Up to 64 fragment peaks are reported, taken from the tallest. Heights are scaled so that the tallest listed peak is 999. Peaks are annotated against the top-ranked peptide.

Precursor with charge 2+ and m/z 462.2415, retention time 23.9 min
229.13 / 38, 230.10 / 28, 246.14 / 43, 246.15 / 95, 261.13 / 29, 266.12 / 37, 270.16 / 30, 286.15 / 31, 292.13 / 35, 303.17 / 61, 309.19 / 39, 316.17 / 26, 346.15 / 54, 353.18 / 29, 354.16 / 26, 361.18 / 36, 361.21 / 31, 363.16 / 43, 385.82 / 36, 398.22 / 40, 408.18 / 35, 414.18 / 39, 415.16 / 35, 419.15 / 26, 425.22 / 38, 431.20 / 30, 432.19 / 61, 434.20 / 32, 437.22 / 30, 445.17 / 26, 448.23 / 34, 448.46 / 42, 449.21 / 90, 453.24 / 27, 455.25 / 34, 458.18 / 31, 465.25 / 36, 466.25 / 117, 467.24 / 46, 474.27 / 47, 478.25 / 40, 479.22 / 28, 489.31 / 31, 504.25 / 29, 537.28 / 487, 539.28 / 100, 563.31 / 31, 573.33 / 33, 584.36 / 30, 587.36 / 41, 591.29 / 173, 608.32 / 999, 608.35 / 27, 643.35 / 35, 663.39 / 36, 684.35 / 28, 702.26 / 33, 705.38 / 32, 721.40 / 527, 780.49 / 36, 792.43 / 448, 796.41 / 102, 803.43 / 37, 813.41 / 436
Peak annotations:
466.25 y3 +YQR
537.28 y4 +A
608.32 y5 +A
721.40 y6 +I
792.43 y7 +A
316.17 b3 +MAI
286.15 y2-NH3
448.23 y3-H2O
449.21 y3-NH3
591.29 y5-NH3
453.24 p-H2O++
292.13 int YQ
363.16 int AYQ
Rank 1: MAIAAYQR (confidence 0.99)
Modifications: none
Intensity explained: 56%
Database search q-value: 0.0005
Source protein: Localization factor PodJL (podJ, B8GXA0)
Location: 944-951
Measured neutral mass: 922.468 Da

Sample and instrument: Sample: Caulobacter vibrioides NA1000. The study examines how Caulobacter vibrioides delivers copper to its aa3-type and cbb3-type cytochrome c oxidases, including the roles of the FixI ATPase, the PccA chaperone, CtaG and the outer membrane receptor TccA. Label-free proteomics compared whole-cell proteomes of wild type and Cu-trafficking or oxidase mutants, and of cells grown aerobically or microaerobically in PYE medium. Conditions of this sample: strain: NA1000; material: whole cells. The sample was digested using trypsin. Instrument of acquisition: timsTOF Pro.